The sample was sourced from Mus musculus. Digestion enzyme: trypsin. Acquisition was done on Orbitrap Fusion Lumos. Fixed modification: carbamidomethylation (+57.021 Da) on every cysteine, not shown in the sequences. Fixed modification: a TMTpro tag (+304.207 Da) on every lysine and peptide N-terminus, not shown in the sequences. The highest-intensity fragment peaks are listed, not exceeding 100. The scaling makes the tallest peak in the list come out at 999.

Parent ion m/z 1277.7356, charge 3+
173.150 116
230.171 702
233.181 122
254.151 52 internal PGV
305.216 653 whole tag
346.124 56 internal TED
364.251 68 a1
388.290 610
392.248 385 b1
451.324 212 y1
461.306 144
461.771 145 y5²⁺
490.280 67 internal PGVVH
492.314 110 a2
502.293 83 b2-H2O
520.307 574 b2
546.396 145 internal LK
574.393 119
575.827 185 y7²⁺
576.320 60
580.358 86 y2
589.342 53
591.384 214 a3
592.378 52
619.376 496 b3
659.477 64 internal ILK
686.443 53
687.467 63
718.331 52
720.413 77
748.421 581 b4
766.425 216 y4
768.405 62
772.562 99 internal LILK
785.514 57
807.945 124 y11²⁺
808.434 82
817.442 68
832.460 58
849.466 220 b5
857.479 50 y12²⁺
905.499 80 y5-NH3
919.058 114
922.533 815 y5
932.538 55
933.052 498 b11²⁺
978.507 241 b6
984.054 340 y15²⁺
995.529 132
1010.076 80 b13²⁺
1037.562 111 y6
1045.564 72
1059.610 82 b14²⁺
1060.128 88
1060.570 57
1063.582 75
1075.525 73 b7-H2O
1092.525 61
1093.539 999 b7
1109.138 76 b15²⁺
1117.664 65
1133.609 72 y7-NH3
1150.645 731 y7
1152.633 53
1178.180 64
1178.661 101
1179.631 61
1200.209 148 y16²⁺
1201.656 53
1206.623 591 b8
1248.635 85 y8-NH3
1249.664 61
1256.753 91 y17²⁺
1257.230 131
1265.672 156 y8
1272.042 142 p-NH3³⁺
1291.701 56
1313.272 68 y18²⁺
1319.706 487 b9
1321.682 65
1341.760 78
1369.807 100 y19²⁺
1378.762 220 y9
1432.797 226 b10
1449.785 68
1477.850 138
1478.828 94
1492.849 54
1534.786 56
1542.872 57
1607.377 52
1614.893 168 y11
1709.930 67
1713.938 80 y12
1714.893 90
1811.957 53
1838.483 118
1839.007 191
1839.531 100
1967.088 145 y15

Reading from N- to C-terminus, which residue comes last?
Lysine (K)

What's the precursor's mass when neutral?
A neutral mass of 3830.185 Da follows from (m/z − 1.00728) × 3.

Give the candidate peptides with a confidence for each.
SQVETEDLILKPGVVHVIDIDRGEEK 0.99

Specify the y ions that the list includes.
y1, y2, y4, y5, y6, y7, y8, y9, y11, y12, y15, y16, y17, y18 and y19.

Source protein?
Aquaporin-4 (Aqp4, P55088), residues 285 to 310.

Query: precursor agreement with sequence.
Computed m/z 1277.7276, giving +6.2 ppm error.